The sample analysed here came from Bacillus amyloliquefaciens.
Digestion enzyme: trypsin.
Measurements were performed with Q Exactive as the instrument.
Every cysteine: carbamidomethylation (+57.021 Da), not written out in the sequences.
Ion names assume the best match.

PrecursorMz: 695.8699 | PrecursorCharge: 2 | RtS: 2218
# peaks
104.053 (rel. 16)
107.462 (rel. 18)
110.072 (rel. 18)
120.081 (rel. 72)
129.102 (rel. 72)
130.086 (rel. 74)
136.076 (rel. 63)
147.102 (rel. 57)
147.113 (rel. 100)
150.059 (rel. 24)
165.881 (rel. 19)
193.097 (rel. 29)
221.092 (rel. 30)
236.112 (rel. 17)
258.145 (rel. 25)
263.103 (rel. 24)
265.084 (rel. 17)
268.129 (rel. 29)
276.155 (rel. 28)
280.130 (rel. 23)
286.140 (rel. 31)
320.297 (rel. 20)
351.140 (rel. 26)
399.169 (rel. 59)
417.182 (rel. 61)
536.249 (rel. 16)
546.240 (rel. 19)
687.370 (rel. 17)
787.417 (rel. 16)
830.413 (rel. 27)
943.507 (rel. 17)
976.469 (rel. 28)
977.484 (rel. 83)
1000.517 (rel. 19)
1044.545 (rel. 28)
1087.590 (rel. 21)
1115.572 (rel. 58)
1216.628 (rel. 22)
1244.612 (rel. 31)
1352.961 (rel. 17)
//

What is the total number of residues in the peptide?
The peptide has 12 residues.

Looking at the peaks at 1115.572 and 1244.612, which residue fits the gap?
The spacing comes out at 129.040. That corresponds to glutamate (E), residue mass 129.043.

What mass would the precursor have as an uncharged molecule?
Evaluating 2 × (m/z − 1.00728) gives 1389.725 Da.

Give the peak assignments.
147.11: y1, 276.16: y2, 787.42: y7, 221.09: b2, 830.41: b7, 943.51: b8, 1044.55: b9, 1115.57: b10, 1244.61: b11, 129.10: y1-H2O, 130.09: y1-NH3, 258.15: y2-H2O, 193.10: a2, 1087.59: a10, 1216.63: a11, 136.08: imm. Y

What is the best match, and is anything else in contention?
1) GYLNRPELTAEK [very high]